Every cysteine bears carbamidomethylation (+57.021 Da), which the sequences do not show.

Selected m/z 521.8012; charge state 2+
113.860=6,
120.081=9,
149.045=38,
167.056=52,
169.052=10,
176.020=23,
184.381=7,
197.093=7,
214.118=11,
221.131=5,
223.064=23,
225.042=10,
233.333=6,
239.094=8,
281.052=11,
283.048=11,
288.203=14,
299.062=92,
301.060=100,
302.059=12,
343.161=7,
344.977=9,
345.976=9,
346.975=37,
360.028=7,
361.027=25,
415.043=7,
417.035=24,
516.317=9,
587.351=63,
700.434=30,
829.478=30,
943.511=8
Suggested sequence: VNELAVELR, confident
Molecular formula: C45H79N13O15 | Theoretical neutral mass: 1041.5819 Da | Precursor error: +5.7 ppm | Intensity explained: 25% | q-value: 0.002 | Measured neutral mass: 1041.588 Da | Stretches of unproven order: V6-E7, L8-R9
Marked peaks:
113.860=6 <?>,
120.081=9 <?>,
149.045=38 <?>,
167.056=52 <?>,
169.052=10 <?>,
176.020=23 <?>,
184.381=7 <?>,
197.093=7 <b2-NH3>,
214.118=11 <b2>,
221.131=5 <?>,
223.064=23 <?>,
225.042=10 <?>,
233.333=6 <?>,
239.094=8 <?>,
281.052=11 <?>,
283.048=11 <?>,
288.203=14 <y2>,
299.062=92 <?>,
301.060=100 <?>,
302.059=12 <?>,
343.161=7 <b3>,
344.977=9 <?>,
345.976=9 <?>,
346.975=37 <?>,
360.028=7 <?>,
361.027=25 <?>,
415.043=7 <?>,
417.035=24 <?>,
516.317=9 <y4>,
587.351=63 <y5>,
700.434=30 <y6>,
829.478=30 <y7>,
943.511=8 <y8>

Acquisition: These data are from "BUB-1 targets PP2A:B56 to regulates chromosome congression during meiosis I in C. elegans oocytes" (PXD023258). Sampled organism(s): Caenorhabditis elegans. Experimental condition: material: embryo extract; genotype: endogenous GFP-tagged BUB-1; treatment: GFP nanobody pull-down. Proteolytic enzyme: trypsin. Recorded on Q Exactive Plus.